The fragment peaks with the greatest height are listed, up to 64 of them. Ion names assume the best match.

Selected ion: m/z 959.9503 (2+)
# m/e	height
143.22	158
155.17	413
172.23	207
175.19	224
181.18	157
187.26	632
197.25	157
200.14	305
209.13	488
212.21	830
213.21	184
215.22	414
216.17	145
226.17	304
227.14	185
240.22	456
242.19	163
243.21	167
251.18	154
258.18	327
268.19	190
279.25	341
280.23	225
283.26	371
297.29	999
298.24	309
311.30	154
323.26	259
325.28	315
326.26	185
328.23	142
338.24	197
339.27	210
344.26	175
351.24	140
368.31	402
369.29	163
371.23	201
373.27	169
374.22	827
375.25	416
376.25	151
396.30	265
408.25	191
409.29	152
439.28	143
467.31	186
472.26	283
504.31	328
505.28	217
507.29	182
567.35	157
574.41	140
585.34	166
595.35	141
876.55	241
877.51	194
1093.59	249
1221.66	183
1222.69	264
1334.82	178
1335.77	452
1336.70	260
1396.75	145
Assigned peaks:
155.17 → b2
212.21 → b3
297.29 → a4
325.28 → b4
368.31 → a5
374.22 → y3
396.30 → b5
507.29 → b6-NH3
567.35 → a7
574.41 → y5
595.35 → b7
Best hit: GPGIAQAQYNTDESIHAF (0.80)
Measured neutral mass: 1917.886 Da

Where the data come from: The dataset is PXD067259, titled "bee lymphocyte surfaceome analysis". organism=Apis mellifera. Sample details: material: hemocytes; extract: cell-surface tryptic shaving peptides. The digesting enzyme was trypsin. Spectra from Orbitrap Exploris 240, fragmentation method HCD. Fragment tolerance: 0.5 m/z.